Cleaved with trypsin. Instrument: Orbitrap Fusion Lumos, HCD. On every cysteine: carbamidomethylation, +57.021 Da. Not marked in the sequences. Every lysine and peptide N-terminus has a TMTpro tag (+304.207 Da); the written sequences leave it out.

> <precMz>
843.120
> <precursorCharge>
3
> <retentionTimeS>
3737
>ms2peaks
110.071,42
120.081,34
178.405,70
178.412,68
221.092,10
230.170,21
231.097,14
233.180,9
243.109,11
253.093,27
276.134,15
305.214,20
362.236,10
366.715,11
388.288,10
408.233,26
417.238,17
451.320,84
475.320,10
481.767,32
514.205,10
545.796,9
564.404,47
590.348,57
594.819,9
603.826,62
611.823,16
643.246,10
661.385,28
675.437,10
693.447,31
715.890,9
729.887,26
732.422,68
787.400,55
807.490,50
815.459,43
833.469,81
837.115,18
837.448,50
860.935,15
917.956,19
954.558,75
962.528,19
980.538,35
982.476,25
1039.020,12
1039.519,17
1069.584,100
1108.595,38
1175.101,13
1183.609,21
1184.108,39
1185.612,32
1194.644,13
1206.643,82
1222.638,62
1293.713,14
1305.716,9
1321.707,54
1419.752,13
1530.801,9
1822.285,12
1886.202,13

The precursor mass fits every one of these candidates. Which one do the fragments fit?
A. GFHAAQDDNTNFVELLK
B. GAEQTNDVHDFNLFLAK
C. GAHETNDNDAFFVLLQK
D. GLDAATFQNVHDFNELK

D = GLDAATFQNVHDFNELK.

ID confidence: 0.99
Peak labels: {"immonium H": 110.07, "immonium F": 120.08, "internal-QN": 243.11, "internal-HD": 253.09, "internal-FQ": 276.13, "tag ion": 305.21, "b1": 362.24, "y1": 451.32, "b2": 475.32, "internal-HDFN": 514.21, "y2": 564.40, "b3": 590.35, "y7-18^2+": 594.82, "y7^2+": 603.83, "b4": 661.39, "y3-18": 675.44, "y3": 693.45, "b11^2+": 729.89, "b5": 732.42, "b12^2+": 787.40, "y4": 807.49, "b6-18": 815.46, "b6": 833.47, "precursor-18^3+": 837.12, "precursor-17^3+": 837.45, "b13^2+": 860.94, "b14^2+": 917.96, "y5": 954.56, "b7-18": 962.53, "b7": 980.54, "b15^2+": 982.48, "b16^2+": 1039.02, "b16^2+ iso1": 1039.52, "y6": 1069.58, "b8": 1108.60, "a9": 1194.64, "y7": 1206.64, "b9": 1222.64, "a10": 1293.71, "y8": 1305.72, "b10": 1321.71, "y9": 1419.75, "y10-17": 1530.80}